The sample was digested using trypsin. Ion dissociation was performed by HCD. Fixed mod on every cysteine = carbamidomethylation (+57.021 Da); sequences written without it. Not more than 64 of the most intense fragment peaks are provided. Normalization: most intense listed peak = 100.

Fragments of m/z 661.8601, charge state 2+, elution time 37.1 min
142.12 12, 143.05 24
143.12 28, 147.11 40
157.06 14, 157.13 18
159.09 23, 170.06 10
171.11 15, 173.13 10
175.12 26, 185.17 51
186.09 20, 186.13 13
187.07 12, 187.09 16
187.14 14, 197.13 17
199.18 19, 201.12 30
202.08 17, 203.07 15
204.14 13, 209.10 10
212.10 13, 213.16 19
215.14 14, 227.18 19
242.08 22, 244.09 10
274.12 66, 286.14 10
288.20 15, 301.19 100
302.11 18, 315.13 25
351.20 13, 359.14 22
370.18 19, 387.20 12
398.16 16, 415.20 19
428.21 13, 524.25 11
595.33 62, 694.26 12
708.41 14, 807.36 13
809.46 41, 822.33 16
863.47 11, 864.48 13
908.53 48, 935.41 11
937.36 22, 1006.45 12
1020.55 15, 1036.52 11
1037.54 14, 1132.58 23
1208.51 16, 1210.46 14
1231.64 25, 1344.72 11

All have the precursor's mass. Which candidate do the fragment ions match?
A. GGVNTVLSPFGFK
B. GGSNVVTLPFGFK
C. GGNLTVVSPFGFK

GGSNVVTLPFGFK, labeled B. Matched ions (b and y): 3 for A, 8 for B and 3 for C.

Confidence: firm, 98%
Fragment matches: y1 = 147.11, y3 = 351.20, y5 = 595.33, y6 = 708.41, y7 = 809.46, y8 = 908.53, b3 = 202.08, b5 = 415.20, b5-NH3 = 398.16